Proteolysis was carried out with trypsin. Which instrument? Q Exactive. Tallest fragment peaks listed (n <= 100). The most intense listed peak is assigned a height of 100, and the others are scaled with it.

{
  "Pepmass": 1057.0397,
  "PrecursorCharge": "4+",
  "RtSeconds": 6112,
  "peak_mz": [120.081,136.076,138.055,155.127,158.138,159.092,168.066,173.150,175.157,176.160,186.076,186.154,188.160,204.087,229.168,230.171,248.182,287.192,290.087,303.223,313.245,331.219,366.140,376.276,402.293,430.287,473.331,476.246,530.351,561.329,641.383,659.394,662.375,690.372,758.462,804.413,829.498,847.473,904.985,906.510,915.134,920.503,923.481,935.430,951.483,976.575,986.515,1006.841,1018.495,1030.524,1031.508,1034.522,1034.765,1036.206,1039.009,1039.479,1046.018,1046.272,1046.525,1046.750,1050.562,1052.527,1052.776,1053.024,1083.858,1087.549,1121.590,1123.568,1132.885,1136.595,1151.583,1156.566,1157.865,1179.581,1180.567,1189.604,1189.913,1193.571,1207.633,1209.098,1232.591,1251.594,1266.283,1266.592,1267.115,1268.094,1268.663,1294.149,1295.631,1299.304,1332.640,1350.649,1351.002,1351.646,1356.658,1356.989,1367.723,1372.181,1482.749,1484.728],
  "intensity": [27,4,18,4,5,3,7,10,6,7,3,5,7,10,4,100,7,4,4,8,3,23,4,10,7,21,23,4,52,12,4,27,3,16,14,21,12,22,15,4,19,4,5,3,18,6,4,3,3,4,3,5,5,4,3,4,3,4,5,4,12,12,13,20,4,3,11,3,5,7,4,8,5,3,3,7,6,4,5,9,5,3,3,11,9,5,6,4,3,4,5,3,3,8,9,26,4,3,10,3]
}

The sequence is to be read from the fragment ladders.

For precursor m/z 1057.0397 and charge 4+: neutral mass 4224.130 Da.

The y ions, taken from the C-terminus, build up from water plus a proton (19.018):
y1 376.276: +357.258 = K(+229.16)
y2 473.331: +97.055 = P
y3 530.351: +57.020 = G
y4 659.394: +129.043 = E
y5 758.462: +99.068 = V
y6 829.498: +71.036 = A
y7 976.575: +147.077 = F
y8 1136.595: +160.020 = C(+57.02)
y9 1207.633: +71.038 = A
Difference between MH+ and the last y ion: 3017.50 = a gap of unknown composition

b ladder, read from the N-terminal end, beginning with a proton (1.007):
b1 331.219: +330.212 = T with the terminal +229.16
b2 430.287: +99.068 = V
b3 561.329: +131.042 = M
b4 690.372: +129.043 = E
b5 804.413: +114.041 = N
b6 951.483: +147.070 = F
b7 1050.562: +99.079 = V
b8 1121.590: +71.028 = A
b9 1268.663: +147.073 = F
b10 1367.723: +99.060 = V
b11 1482.749: +115.026 = D

Given the precursor mass, the b ion at 1482.749 and the y ion at 1207.633 break bonds that are 1535.76 apart: a gap of unknown composition

These steps get as far as (tmt)-TVMENFVAFVD(1535.76 Da)AC(cam)FAVEGPK(tmt), leaving the gaps open.

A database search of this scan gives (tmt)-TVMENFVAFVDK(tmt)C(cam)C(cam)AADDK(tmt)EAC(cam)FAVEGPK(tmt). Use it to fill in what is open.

- K(tmt)C(cam)C(cam)AADDK(tmt)E: calculated 1535.748, observed 1535.76
Calculated mass 4224.118 Da; observed 4224.130 Da.

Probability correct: 99%
Annotation: intact tag = 230.171 | y3 = 530.351 | y4 = 659.394 | imm. F = 120.081 | b1 = 331.219 | y2 = 473.331 | y11++ = 847.473 | b5 = 804.413 | b2 = 430.287 | prec-NH3++++ M+1 = 1053.024 | y18+++ = 915.134 | b6 = 951.483 | b4 = 690.372 | y12++ = 904.985 | y5 = 758.462 | prec-NH3++++ = 1052.776 | b3 = 561.329 | b7 = 1050.562 | y6 = 829.498 | prec-H2O++++ = 1052.527 | b18++ = 1266.592 | b8 = 1121.590 | y1 = 376.276 | b11 = 1482.749 | b17++ = 1209.098 | b24+++ = 1156.566 | a1 = 303.223 | a2 = 402.293 | y8 = 1136.595 | b25+++ = 1189.604 | y7 = 976.575 | b9 = 1268.663 | b26+++ = 1232.591 | y9 = 1207.633 | b23+++ = 1132.885 | y20+++ = 986.515 | b22+++ = 1083.858 | y4-H2O = 641.383 | b21+++ = 1030.524 | b10 = 1367.723 | b12++ = 920.503 | y17++ = 1193.571 | b16++ = 1151.583 | b20+++ = 1006.841 | a4 = 662.375 | b27+++ = 1251.594 | y18++ = 1372.181